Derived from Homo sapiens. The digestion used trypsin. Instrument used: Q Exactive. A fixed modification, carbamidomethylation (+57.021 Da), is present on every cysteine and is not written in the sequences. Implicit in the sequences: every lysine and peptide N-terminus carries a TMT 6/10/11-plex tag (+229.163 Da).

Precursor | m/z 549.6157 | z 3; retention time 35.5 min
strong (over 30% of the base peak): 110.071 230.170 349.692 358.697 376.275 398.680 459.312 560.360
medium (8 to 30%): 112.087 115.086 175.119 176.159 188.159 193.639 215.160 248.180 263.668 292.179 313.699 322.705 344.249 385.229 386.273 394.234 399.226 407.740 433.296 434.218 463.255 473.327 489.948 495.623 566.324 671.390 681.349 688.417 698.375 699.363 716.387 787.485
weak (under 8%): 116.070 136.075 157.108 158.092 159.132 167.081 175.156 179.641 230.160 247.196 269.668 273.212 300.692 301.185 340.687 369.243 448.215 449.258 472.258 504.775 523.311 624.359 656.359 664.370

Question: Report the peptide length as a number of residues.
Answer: A total of 10 residues.

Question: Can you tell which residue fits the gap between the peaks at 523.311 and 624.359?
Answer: The difference is 101.048, which corresponds to threonine (T), residue mass 101.048.

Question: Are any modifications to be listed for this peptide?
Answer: Yes, this peptide has phosphorylation on S3 and oxidation on M9.

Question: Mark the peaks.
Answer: 112.087 [Imm-R-NH3]; 193.639 [b1^2+]; 230.170 [whole tag]; 263.668 [b3-H3PO4^2+]; 292.179 [b4-H3PO4^2+]; 349.692 [b5-H3PO4^2+]; 376.275 [y1]; 386.273 [b1]; 398.680 [b5^2+]; 399.226 [b6-H3PO4^2+]; 448.215 [b6^2+]; 459.312 [y2-CH4SO]; 463.255 [b7-H3PO4^2+]; 523.311 [y2]; 560.360 [y3-CH4SO]; 624.359 [y3]; 688.417 [y4-CH4SO]; 698.375 [b5-H3PO4]; 787.485 [y5-CH4SO]

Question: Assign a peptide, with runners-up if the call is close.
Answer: RAS(ph)GDVQTM(ox)K
Reliability: confident

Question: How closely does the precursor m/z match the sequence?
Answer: Since the calculated m/z is 549.6161, the error works out to -0.7 ppm.

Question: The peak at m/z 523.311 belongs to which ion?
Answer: m/z 523.311, ion y2, the last 2 residues (MK), charge 1+.

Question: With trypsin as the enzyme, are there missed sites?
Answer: Yes: after R1 (1 in all).